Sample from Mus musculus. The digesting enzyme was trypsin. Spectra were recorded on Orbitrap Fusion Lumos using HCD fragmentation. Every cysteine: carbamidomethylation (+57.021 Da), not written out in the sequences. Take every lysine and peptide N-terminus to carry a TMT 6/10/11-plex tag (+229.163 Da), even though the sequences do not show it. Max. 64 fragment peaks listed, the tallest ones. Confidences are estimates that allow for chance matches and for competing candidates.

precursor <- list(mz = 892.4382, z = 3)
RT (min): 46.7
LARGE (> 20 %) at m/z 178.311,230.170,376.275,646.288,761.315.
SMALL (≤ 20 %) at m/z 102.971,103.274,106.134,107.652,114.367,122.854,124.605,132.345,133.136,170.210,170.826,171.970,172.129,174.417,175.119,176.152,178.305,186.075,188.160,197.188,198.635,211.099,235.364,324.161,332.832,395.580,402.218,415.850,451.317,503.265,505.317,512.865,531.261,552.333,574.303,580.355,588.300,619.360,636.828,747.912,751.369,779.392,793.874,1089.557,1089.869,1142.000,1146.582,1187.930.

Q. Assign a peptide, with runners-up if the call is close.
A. GDEDDKGPPCGPVNCNEK - almost certain, 99%

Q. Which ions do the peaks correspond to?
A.
- 376.275: y1
- 505.317: y2
- 619.360: y3
- 779.392: y4
- 1089.557: y7
- 1146.582: y8
- 402.218: b2
- 531.261: b3
- 646.288: b4
- 761.315: b5
- 588.300: b7++
- 636.828: b8++
- 793.874: b11++
- 1142.000: b17-NH3++
- 503.265: a3
- 230.170: tag ion